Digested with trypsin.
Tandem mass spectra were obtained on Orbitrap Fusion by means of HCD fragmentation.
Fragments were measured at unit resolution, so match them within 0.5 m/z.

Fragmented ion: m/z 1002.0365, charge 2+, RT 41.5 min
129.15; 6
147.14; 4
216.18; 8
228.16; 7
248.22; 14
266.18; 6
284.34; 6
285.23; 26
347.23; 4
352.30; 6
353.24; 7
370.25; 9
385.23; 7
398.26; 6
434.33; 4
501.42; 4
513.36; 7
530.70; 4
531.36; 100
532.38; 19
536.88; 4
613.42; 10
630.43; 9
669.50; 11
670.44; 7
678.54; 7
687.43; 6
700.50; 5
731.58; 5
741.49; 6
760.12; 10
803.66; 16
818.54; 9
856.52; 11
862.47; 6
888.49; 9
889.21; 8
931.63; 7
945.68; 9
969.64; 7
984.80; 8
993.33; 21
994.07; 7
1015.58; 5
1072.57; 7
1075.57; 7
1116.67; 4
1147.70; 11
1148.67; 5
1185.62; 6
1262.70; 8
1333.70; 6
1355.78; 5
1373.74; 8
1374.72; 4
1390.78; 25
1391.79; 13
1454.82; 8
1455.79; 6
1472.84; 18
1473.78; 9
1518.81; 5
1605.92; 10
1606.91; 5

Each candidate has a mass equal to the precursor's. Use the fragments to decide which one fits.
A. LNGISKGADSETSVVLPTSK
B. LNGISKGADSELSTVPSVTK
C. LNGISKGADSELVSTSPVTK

Best fit: B

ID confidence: secure
Labelled peaks: 147.14: y1, 248.22: y2, 347.23: y3, 434.33: y4, 531.36: y5, 630.43: y6, 731.58: y7, 818.54: y8, 931.63: y9, 1147.70: y11, 1262.70: y12, 1333.70: y13, 1390.78: y14, 1518.81: y15, 760.12: y15^2, 1605.92: y16, 803.66: y16^2, 888.49: y18^2, 945.68: y19^2, 228.16: b2, 285.23: b3, 398.26: b4, 613.42: b6, 670.44: b7, 741.49: b8, 856.52: b9, 1072.57: b11, 536.88: b11^2, 1185.62: b12, 1472.84: b15, 129.15: y1-18, 513.36: y5-18, 1355.78: b14-18, 1454.82: b15-18, 370.25: a4, 993.33: p-18^2, 532.38: y5 M+1, 1148.67: y11 M+1, 1391.79: y14 M+1, 1473.78: b15 M+1, 1606.91: y16 M+1